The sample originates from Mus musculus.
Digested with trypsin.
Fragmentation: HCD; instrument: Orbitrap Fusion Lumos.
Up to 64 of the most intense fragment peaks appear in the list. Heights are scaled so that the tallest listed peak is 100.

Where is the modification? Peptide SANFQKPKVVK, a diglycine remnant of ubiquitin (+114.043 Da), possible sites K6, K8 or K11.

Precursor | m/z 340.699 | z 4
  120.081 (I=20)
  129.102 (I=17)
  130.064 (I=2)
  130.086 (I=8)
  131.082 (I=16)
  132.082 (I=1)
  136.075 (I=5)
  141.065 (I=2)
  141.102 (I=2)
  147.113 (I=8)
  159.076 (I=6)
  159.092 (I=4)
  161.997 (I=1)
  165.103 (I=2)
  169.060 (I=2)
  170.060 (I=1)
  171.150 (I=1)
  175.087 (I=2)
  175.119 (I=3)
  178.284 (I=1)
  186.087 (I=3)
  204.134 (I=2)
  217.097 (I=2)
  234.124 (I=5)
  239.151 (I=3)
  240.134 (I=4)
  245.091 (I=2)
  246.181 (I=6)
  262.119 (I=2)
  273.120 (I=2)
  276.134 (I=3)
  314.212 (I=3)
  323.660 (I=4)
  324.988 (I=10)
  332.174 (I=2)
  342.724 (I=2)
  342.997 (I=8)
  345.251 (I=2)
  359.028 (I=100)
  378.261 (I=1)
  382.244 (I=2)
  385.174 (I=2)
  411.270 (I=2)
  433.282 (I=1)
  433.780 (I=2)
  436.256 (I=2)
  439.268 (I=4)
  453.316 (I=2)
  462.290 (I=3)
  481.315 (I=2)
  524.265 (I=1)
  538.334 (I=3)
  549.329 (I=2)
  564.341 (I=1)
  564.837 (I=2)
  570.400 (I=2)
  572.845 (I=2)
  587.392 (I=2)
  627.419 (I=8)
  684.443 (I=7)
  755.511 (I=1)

With the modification on K8 there is a fit to y5++ at 342.724, y4 at 587.392 and y5 at 684.443; with it on K6 there is not. Looking at y1 at 147.113, y2 at 246.181 and y3 at 345.251, the match is with K8, not with K11. The peptide is SANFQKPK[+114.0429]VVK; the site is K8.

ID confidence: confident, 99%
Labelled peaks:
ion	m/z
immonium F	120.081
y1-H2O	129.102
y1-NH3	130.086
a2	131.082
b2-H2O	141.065
y1	147.113
b2	159.076
y2	246.181
b3	273.120
y5++	342.724
y3	345.251
int PK[+114.0429]V	439.268
y7-NH3++	462.290
int PK[+114.0429]VV	538.334
y4	587.392
y5	684.443